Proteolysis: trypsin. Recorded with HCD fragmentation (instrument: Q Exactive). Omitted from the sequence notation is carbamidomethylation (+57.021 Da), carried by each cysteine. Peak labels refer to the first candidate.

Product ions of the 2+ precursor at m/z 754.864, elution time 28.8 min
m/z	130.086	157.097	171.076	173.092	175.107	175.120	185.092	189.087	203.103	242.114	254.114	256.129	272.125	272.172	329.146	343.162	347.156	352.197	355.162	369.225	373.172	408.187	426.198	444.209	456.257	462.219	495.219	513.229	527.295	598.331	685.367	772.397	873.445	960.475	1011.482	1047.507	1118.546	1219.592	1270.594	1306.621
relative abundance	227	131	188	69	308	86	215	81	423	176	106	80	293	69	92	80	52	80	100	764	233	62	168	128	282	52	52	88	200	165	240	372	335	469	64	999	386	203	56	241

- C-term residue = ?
  Arginine, written R.

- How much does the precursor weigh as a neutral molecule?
  1507.713 Da = 2 × (m/z − 1.00728).

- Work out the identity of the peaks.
  m/z 175.120: y1 +R
m/z 272.172: y2 +P
m/z 369.225: y3 +P
m/z 456.257: y4 +S
m/z 527.295: y5 +A
m/z 598.331: y6 +A
m/z 685.367: y7 +S
m/z 772.397: y8 +S
m/z 873.445: y9 +T
m/z 960.475: y10 +S
m/z 1047.507: y11 +S
m/z 1118.546: y12 +A
m/z 1219.592: y13 +T
m/z 1306.621: y14 +S
m/z 203.103: b2 +TT
m/z 462.219: b5 +STA
m/z 352.197: y3-NH3
m/z 185.092: b2-H2O
m/z 272.125: b3-H2O
m/z 373.172: b4-H2O
m/z 444.209: b5-H2O
m/z 175.107: a2
m/z 171.076: int(TS-H2O)
m/z 173.092: int(TA)
m/z 189.087: int(TS)
m/z 256.129: int(ASP)
m/z 347.156: int(STAS)

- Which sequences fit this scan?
  1) TTSTASSTSSAASPPR | 0.99